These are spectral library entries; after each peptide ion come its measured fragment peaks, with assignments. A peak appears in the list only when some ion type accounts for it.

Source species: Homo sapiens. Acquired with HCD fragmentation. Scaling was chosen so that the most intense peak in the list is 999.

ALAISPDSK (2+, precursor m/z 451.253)
129.102 79 y1-H2O
130.086 12 y1-NH3
147.112 24 y1
157.133 957 a2
173.128 20 internal IS-CO
185.128 604 b2
201.123 51 internal IS
213.087 30 internal PD
216.134 37 y2-H2O
234.144 256 y2
256.165 215 b3
272.162 28 internal AIS
282.108 15 internal SPD-H2O
300.118 94 internal SPD
349.171 42 y3
387.151 26 internal SPDS
428.213 51 y4-H2O
446.224 430 y4
515.246 62 y5-H2O
533.256 561 y5
628.325 26 y6-H2O
646.340 322 y6
699.366 36 y7-H2O
717.376 999 y7
830.455 16 y8
How sure: 99%

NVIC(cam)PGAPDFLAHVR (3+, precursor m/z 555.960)
110.072 136 H immonium
120.082 370 F immonium
127.088 111 internal PG-CO
133.044 115 C(cam) immonium
141.103 184 internal AP-CO
155.082 308 internal PG
169.098 183 internal AP
175.120 152 y1
186.125 999 a2
213.088 101 internal PD
214.120 536 b2
226.120 240 internal PGA
246.130 62 internal IC(cam)-CO
274.124 157 internal IC(cam)
274.189 58 y2
315.113 144 internal C(cam)PG
327.205 136 b3
360.157 76 internal PDF
386.152 104 internal C(cam)PGA
411.249 94 y3
438.202 62 internal PGAPD
477.765 265 y8++
482.286 186 y4
513.285 60 y9++
590.321 411 y11++
595.371 109 y5
742.439 211 y6
857.476 79 y7
954.522 530 y8
1082.583 83 y10
1179.631 115 y11
How sure: 99%

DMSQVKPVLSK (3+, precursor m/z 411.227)
129.102 220 y1-H2O
130.086 45 y1-NH3
147.112 87 y1
169.133 25 internal PV-CO
197.128 30 internal PV
198.088 13 internal SQ-H2O
216.098 217 internal SQ
216.131 34 y2-H2O
219.079 556 a2
228.170 35 internal VK
229.063 26 b2-H2O
234.144 138 y2
247.074 89 b2
272.178 72 y5++
310.212 32 internal PVL
315.165 65 internal SQV
336.228 28 y6++
347.228 79 y3
385.762 20 y7++
397.242 17 internal PVLS
405.225 14 precursor-H2O+++
438.306 26 internal KPVL
440.783 54 y8-H2O++
441.278 127 y8-NH3++
446.298 20 y4
449.790 38 y8++
484.299 45 y9-H2O++
493.305 999 y9++
525.343 34 y5-H2O
543.349 282 y5
549.821 15 y10-H2O++
558.825 76 y10++
671.443 101 y6
770.512 149 y7
How sure: 99%